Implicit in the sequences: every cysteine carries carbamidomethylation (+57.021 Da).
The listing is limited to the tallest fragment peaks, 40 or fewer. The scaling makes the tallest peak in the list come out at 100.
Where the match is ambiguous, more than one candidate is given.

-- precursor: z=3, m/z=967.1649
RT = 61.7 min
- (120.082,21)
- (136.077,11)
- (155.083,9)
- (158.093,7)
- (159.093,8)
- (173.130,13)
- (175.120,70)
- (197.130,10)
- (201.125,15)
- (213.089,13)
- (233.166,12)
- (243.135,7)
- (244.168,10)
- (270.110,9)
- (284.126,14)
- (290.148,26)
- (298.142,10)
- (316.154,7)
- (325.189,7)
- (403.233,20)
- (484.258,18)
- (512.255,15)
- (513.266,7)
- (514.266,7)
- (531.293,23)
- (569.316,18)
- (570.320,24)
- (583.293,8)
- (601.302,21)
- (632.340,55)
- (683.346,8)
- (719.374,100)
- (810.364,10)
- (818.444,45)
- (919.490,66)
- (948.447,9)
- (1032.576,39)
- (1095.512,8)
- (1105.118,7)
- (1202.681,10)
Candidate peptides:
- FLGPDAPSYFSLDSVTGILTVSTQLDR	secure
Modified residues: none
Elemental formula: C131H203N31O43
Explained intensity: 83%
Cleavages seen: 13 of 26
Organism: Homo sapiens
Order taken from the database: F1-A6, P7-Y9, S11-T16, G17-I18
Annotation:
- F immonium, 120.082
- Y immonium, 136.077
- int. GP, 155.083
- y1-NH3, 158.093
- int. SL-CO, 173.130
- y1, 175.120
- int. SL, 201.125
- int. PD, 213.089
- a2, 233.166
- int. GPD, 270.110
- int. PDA, 284.126
- y2, 290.148
- int. SLD-H2O, 298.142
- int. SLD, 316.154
- y3, 403.233
- b5-H2O, 512.255
- y4-NH3, 514.266
- y4, 531.293
- b6-H2O, 583.293
- b6, 601.302
- y5, 632.340
- y6, 719.374
- y7, 818.444
- y8, 919.490
- b9, 948.447
- y9, 1032.576
- b10, 1095.512
- y11, 1202.681

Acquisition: The sample material stems from Homo sapiens. Fragmented using HCD.